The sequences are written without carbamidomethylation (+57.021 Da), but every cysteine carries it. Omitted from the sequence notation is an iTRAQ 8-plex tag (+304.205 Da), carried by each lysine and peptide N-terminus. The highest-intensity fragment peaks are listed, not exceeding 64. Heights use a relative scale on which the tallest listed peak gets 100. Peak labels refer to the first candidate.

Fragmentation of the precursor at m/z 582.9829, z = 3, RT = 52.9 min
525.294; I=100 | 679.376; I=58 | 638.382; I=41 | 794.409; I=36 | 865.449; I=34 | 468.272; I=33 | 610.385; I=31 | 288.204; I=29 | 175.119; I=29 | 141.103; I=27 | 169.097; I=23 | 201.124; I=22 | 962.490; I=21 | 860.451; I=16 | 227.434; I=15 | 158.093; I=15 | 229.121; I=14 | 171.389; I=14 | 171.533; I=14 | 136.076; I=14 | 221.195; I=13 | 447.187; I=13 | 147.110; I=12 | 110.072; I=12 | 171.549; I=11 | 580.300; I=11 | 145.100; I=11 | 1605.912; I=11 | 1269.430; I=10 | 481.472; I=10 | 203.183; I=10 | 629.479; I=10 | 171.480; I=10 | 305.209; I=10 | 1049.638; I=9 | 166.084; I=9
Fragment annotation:
136.076,imm(Y)
141.103,internal-PA-CO
158.093,y1-NH3
169.097,internal-PA
175.119,y1
201.124,internal-VE-CO
229.121,internal-VE
288.204,y2
447.187,internal-PAN[+0.9840]Y
468.272,b1
525.294,b2
610.385,a3
638.382,b3
679.376,y5
794.409,y6
865.449,y7
962.490,y8
Candidate: YGLFPAN[+0.9840]YVELR [0.99]
Modified residues: deamidation on N7; Monoisotopic mass: 1745.9295 Da; Error: -1.5 ppm; Matched intensity: 71%; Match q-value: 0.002; Precursor neutral mass: 1745.927 Da

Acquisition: Material from Capra hircus was analysed. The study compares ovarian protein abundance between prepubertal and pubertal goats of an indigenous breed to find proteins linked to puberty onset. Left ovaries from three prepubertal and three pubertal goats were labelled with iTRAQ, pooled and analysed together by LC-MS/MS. Sample details: strain: Anhui white goat; material: ovary; itraq mix: prepubertal and pubertal ovaries. Cleaved with trypsin. The measurements were made on Q Exactive HF.